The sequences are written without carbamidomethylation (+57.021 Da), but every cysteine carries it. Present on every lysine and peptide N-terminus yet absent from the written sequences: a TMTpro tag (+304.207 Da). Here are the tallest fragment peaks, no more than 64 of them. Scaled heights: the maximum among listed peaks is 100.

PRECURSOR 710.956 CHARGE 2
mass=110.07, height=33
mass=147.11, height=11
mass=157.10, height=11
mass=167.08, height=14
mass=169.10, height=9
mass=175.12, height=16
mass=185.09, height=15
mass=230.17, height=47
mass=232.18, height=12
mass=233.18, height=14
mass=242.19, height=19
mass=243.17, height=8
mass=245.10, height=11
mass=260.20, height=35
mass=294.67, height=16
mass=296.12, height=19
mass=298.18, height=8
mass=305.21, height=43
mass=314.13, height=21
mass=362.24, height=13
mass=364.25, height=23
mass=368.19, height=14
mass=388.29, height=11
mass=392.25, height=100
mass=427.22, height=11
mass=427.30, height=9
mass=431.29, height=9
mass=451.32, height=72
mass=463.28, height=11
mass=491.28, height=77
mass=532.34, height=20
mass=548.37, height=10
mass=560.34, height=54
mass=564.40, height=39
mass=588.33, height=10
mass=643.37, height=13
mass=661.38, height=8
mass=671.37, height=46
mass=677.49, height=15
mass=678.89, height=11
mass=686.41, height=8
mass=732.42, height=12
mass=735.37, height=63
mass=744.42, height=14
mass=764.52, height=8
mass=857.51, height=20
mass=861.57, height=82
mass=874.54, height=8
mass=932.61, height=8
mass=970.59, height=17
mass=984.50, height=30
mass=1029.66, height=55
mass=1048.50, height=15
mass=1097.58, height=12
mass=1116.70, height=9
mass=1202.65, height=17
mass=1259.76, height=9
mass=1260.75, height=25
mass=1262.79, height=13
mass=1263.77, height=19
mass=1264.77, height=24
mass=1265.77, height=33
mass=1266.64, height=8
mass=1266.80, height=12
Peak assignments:
internal-PSI: 298.18
cleaved tag: 305.21
a1: 364.25
b1: 392.25
y5^2: 431.29
y1: 451.32
a3: 532.34
b3: 560.34
y2: 564.40
y3: 677.49
b5: 744.42
y4: 764.52
b6: 857.51
y5: 861.57
y6: 932.61
b7: 970.59
y7: 1029.66
Candidate sequences:
1. SPAPSILK - very strong, 99%
Elemental formula: C53[13C]14H115N11[15N]4O17; Intensity explained: 40%; Bonds covered: 7 of 7; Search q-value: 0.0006; Measured neutral mass: 1419.897 Da

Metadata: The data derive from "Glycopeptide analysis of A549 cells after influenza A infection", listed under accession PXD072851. The sample: organism: Homo sapiens; influenza A virus; strain: A549; material: cells; fraction: F14. The sample was digested using trypsin. The fragmentation method was HCD.